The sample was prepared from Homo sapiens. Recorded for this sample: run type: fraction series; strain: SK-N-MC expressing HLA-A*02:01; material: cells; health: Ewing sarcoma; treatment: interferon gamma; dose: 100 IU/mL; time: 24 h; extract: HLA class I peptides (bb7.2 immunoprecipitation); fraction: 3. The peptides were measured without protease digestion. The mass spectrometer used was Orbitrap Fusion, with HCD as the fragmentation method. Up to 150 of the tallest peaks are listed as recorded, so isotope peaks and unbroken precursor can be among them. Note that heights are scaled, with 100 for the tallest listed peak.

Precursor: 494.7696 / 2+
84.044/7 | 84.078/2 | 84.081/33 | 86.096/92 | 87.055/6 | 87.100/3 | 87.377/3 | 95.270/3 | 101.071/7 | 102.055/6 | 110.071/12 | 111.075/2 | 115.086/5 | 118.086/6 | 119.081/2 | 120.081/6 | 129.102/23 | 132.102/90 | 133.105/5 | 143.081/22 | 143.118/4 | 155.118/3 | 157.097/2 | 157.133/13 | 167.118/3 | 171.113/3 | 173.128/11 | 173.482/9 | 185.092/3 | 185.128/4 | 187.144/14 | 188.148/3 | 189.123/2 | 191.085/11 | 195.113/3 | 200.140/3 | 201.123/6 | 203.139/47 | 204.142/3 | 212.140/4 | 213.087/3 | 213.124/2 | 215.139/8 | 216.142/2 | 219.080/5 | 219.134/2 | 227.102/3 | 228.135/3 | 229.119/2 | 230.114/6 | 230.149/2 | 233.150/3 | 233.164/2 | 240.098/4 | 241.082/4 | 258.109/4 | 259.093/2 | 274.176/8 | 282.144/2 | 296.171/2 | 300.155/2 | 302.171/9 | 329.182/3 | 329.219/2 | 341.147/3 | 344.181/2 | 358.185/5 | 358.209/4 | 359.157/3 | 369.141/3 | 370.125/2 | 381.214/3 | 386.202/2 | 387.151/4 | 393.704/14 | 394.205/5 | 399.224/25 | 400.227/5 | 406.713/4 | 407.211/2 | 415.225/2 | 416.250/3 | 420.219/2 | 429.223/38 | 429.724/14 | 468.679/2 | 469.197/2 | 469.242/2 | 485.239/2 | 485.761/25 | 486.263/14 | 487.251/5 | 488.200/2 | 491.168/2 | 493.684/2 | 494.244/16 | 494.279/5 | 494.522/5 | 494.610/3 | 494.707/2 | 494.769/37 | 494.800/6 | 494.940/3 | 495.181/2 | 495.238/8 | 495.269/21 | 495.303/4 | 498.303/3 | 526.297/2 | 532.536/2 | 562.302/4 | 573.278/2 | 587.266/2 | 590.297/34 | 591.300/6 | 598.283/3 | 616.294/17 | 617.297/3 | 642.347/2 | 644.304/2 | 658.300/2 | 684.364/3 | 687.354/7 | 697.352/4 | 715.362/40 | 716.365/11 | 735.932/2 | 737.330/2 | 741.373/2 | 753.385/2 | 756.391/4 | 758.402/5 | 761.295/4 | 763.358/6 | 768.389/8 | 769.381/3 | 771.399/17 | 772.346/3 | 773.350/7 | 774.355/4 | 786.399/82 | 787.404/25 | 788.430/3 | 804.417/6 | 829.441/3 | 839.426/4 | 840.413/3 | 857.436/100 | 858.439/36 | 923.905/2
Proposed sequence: KTQEEVAAL (confident)
Modified residues: none; Chemical formula: C42H73N11O16; Mass error: +1.0 ppm; Intensity explained: 66%; Backbone bonds with an ion: 7 of 8; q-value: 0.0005; From protein: ELKS/Rab6-interacting/CAST family member 1 (ERC1, Q8IUD2); Taxon: Homo sapiens
Peak labels:
84.04  immonium E-H2O
84.08  immonium K-NH3
86.10  immonium L/I
87.10  immonium L/I M+1
101.07  immonium Q
102.06  immonium E
115.09  internal AA-CO
132.10  y1
133.11  y1 M+1
143.08  internal AA
143.12  internal VA-CO
171.11  internal VA
185.13  y2-H2O
201.12  internal EV-CO
203.14  y2
204.14  y2 M+1
212.14  b2-H2O
213.12  b2-NH3
229.12  internal EV
230.11  internal TQ
230.15  b2
240.10  internal QE-H2O
241.08  internal EE-H2O
258.11  internal QE
259.09  internal EE
274.18  y3
282.14  internal EVA-H2O
300.16  internal EVA
341.15  internal TQE-H2O
358.19  b6^2
358.21  b3
359.16  internal TQE
369.14  internal QEE-H2O
387.15  internal QEE
393.70  b7^2
394.21  b7^2 M+1
420.22  b8-H2O^2
429.22  b8^2
429.72  b8^2 M+1
469.24  b4-H2O
485.76  precursor-H2O^2
486.26  precursor-H2O^2 M+1
487.25  b4
488.20  internal TQEE
494.77  precursor^2
598.28  b5-H2O
616.29  b5
617.30  b5 M+1
697.35  b6-H2O
715.36  b6
716.37  b6 M+1
741.37  y7-H2O
758.40  a7
768.39  b7-H2O
786.40  b7
787.40  b7 M+1
829.44  a8
839.43  b8-H2O
840.41  b8-NH3
857.44  b8
858.44  b8 M+1